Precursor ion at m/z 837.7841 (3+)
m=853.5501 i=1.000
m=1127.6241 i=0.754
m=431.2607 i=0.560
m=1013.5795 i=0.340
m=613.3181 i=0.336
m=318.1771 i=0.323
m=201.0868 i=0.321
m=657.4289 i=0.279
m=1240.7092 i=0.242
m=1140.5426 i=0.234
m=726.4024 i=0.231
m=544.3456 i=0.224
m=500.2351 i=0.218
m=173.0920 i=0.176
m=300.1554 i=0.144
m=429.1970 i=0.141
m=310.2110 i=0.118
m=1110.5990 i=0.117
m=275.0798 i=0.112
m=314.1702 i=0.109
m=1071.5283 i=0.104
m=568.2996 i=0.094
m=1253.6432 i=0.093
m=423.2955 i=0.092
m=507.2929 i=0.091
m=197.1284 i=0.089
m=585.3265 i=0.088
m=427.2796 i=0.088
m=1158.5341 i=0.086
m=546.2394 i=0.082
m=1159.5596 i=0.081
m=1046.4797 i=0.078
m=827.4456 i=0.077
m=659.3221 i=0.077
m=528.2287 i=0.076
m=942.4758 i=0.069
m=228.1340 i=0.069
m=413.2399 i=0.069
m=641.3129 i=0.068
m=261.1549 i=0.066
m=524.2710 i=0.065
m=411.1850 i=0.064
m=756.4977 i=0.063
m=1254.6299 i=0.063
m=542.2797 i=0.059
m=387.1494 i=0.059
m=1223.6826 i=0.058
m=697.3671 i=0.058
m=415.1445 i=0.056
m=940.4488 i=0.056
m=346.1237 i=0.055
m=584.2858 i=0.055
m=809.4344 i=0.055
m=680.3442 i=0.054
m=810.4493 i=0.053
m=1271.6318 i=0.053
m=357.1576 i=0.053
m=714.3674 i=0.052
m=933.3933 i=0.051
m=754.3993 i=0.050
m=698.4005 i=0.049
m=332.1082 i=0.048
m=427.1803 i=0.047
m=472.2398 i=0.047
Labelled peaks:
- 261.1549: y2 +NK
- 318.1771: y3 +G
- 431.2607: y4 +L
- 544.3456: y5 +I
- 657.4289: y6 +L
- 756.4977: y7 +V
- 853.5501: y8 +P
- 427.2796: y8²⁺
- 1013.5795: y9 +C(cam)
- 507.2929: y9²⁺
- 1127.6241: y10 +N
- 1240.7092: y11 +I
- 201.0868: b2 +AE
- 314.1702: b3 +L
- 429.1970: b4 +D
- 500.2351: b5 +A
- 613.3181: b6 +L
- 726.4024: b7 +L
- 827.4456: b8 +T
- 942.4758: b9 +D
- 1071.5283: b10 +E
- 1271.6318: b12 +SL
- 1110.5990: y10-NH3
- 1223.6826: y11-NH3
- 411.1850: b4-H2O
- 809.4344: b8-H2O
- 1140.5426: b11-H2O
- 173.0920: a2
- 472.2398: a5
- 585.3265: a6
- 197.1284: int PV
- 228.1340: int IN
- 275.0798: int NC(cam)
- 300.1554: int LDA
- 310.2110: int PVL
- 332.1082: int DES
- 346.1237: int TDE
- 357.1576: int C(cam)PV
- 413.2399: int LDAL
- 423.2955: int PVLI
What it could be:
1) AELDALLTDESLINC(cam)PVLILGNK (confidence 0.99)
Modifications: carbamidomethylation on C15
Formula: C110H187N27O37S
Calculated mass: 2510.3302 Da
Share of listed intensity explained: 83%
Neutral mass: 2510.330 Da
Order not shown by the fragments: A1-E2, S11-L12, N22-K23

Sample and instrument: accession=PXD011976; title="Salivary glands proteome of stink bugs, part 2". The specimen is from Nezara viridula. The sample: material: salivary glands; sex and stage: mature female; extract: soluble protein extract, trypsin digest. Enzyme: trypsin. Recorded on Q Exactive Plus.